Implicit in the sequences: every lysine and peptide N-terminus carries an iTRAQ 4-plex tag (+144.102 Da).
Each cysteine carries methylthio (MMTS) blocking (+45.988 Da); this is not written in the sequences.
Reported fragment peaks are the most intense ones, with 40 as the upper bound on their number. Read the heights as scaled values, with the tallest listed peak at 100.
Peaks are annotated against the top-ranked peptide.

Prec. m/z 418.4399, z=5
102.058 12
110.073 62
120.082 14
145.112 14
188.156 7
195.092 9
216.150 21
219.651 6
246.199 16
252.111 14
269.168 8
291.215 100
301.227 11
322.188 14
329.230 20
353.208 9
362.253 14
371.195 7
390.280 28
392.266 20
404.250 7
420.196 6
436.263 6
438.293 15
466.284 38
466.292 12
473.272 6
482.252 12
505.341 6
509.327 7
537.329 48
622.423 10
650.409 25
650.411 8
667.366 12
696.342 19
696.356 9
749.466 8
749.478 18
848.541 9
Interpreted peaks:
ion	m/z
y1 +K	291.22
y2 +V	390.28
b1 +A	216.15
b2 +I	329.23
b3 +H	466.29
b4 +A	537.33
b4^2+	269.17
b5 +I	650.41
b6 +V	749.48
b7 +V	848.54
a3	438.29
int(HN)	252.11
int(IHA)	322.19
Imm-H	110.07
Putative IDs:
1) AIHAIVVHNQGVDEAVK (prob. 0.99)
PTMs: only the fixed ones | Error: -4.8 ppm | Precursor neutral mass: 2087.163 Da

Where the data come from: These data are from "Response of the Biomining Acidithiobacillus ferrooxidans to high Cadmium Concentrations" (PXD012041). The sample was taken from Acidithiobacillus ferrooxidans ATCC 53993. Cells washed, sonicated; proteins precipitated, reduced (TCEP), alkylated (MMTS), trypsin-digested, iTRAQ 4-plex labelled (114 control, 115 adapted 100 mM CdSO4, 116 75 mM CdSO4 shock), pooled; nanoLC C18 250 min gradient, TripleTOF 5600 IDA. Sample conditions: strain: ATCC 53993; material: cells; itraq mix: control (114), adapted to 100 mM CdSO4 (115), 60 min shock in 75 mM CdSO4 (116). The enzyme used for digestion was trypsin. Which instrument? TripleTOF 5600.